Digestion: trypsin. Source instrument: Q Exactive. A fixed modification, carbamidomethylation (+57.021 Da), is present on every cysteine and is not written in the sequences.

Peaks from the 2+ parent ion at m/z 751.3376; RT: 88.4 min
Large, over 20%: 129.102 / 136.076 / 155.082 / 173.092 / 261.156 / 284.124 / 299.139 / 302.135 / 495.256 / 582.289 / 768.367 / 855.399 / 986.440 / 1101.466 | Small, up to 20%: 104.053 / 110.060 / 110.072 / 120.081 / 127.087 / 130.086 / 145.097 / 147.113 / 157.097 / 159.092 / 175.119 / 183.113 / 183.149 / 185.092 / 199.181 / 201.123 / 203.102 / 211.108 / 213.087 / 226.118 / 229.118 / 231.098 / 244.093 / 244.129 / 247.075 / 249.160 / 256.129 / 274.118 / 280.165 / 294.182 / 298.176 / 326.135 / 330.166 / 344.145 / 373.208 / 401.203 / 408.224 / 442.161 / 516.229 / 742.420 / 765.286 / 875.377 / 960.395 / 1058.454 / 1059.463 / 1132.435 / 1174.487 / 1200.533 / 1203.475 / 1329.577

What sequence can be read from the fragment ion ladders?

Precursor neutral mass is 1500.661 Da (m/z 751.3376, charge state 2+).

y series (read from the C-terminus; start 19.018, water plus a proton):
y1 147.113: +128.095 = K
y2 261.156: +114.043 = N
y3 408.224: +147.068 = F
y4 495.256: +87.032 = S
y5 582.289: +87.033 = S
y6 768.367: +186.078 = W
y7 855.399: +87.032 = S
y8 986.440: +131.041 = M
y9 1101.466: +115.026 = D
y10 1200.533: +99.067 = V
y11 1329.577: +129.044 = E
Final y -> MH+: 172.09 = tentatively A + T, order unknown

The b ions, taken from the N-terminus, build up from a proton (1.007):
b2 173.092: +172.085 = tentatively A + T, order unknown
b3 302.135: +129.043 = E
b4 401.203: +99.068 = V
b5 516.229: +115.026 = D

Reading, N- to C-terminus: (172.085 Da)EVDMSWSSFNK (unresolved stretches are given as masses).

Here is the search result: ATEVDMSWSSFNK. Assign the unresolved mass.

172.085 = AT (calculated 172.085)
Total: 1500.655 Da calculated, 1500.661 Da from the precursor.

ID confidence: secure
Matched peaks: 147.113 y1, 261.156 y2, 408.224 y3, 495.256 y4, 582.289 y5, 768.367 y6, 855.399 y7, 986.440 y8, 1101.466 y9, 1200.533 y10, 1329.577 y11, 173.092 b2, 302.135 b3, 401.203 b4, 516.229 b5, 129.102 y1-H2O, 130.086 y1-NH3, 244.129 y2-NH3, 155.082 b2-H2O, 284.124 b3-H2O, 145.097 a2, 373.208 a4, 201.123 internal-EV-CO, 203.102 internal-TE-CO, 211.108 internal-EV-H2O, 213.087 internal-TE-H2O, 229.118 internal-EV, 231.098 internal-TE, 247.075 internal-DM, 274.118 internal-SW, 326.135 internal-EVD-H2O, 330.166 internal-TEV, 344.145 internal-EVD, 104.053 imm(M), 120.081 imm(F), 159.092 imm(W)